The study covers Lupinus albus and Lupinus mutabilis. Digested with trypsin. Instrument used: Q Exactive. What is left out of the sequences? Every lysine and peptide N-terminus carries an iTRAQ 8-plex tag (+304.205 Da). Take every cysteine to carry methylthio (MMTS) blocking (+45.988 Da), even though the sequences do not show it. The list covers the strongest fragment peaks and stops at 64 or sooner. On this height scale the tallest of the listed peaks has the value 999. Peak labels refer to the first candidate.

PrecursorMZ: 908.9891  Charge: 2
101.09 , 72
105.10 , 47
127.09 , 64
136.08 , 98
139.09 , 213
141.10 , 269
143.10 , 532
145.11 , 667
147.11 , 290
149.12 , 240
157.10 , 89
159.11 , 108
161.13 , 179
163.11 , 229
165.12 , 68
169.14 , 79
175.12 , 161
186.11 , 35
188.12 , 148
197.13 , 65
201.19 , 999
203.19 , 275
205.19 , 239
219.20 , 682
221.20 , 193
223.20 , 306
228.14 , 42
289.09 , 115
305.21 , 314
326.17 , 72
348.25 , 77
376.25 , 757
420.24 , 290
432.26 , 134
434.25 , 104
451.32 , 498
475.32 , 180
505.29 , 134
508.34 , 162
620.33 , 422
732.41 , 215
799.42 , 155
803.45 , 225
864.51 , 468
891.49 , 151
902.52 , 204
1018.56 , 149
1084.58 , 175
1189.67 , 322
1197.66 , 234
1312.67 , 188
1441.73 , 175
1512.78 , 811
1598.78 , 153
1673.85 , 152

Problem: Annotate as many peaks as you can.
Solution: {"y1": 175.12, "cleaved tag": 305.21, "a1": 348.25, "b1": 376.25, "y4": 432.26, "b2": 505.29, "y7": 799.42, "b7": 1018.56, "y10": 1084.58, "y11": 1197.66, "y12": 1312.67, "y13": 1441.73}

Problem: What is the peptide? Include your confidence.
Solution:
1. AEDITAIHTESGIR, 0.99

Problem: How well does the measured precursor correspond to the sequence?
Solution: The m/z calculates to 908.9889, so the error is +0.2 ppm.